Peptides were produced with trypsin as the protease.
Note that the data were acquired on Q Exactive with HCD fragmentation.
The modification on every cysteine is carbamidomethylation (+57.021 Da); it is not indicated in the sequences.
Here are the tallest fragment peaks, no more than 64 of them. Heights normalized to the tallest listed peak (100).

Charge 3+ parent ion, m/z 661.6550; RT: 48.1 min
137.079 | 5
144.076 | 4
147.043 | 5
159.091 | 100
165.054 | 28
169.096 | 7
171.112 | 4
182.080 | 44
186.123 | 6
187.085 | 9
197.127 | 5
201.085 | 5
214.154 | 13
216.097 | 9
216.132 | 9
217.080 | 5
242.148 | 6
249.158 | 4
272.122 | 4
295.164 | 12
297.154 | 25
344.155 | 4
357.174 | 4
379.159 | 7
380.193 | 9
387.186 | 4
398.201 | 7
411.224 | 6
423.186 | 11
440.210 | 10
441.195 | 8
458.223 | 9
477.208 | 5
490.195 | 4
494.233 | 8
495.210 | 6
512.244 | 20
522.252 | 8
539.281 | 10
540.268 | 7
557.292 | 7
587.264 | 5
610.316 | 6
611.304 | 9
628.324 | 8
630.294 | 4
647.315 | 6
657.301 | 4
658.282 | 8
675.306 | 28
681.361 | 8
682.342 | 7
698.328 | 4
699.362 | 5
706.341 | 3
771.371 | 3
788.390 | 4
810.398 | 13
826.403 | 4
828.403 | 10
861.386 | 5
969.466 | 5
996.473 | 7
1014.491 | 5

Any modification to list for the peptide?
None.

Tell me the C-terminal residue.
It is tyrosine (Y).

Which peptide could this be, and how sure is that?
QIDTVAAEWPAQTNYLY - 95%

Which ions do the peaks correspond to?
| m/z | ion |
|---|---|
| 159.09 | W immonium |
| 169.10 | internal-PA |
| 171.11 | internal-VA |
| 182.08 | y1 |
| 201.09 | internal-AE |
| 214.15 | a2 |
| 216.10 | internal-TN |
| 217.08 | internal-DT |
| 242.15 | b2 |
| 272.12 | internal-AAE |
| 295.16 | y2 |
| 297.15 | internal-PAQ |
| 344.16 | internal-QTN |
| 357.17 | b3 |
| 379.16 | internal-TNY |
| 387.19 | internal-DTVA |
| 398.20 | internal-PAQT |
| 440.21 | b4-H2O |
| 441.20 | b4-NH3 |
| 458.22 | b4 |
| 512.24 | internal-PAQTN |
| 539.28 | b5-H2O |
| 540.27 | b5-NH3 |
| 557.29 | b5 |
| 610.32 | b6-H2O |
| 611.30 | b6-NH3 |
| 628.32 | b6 |
| 675.31 | internal-PAQTNY |
| 681.36 | b7-H2O |
| 682.34 | b7-NH3 |
| 699.36 | b7 |
| 810.40 | b8-H2O |
| 828.40 | b8 |
| 969.47 | y8 |
| 996.47 | b9-H2O |
| 1014.49 | b9 |

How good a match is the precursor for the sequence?
Using the theoretical m/z of 661.6547, one obtains an error of +0.5 ppm.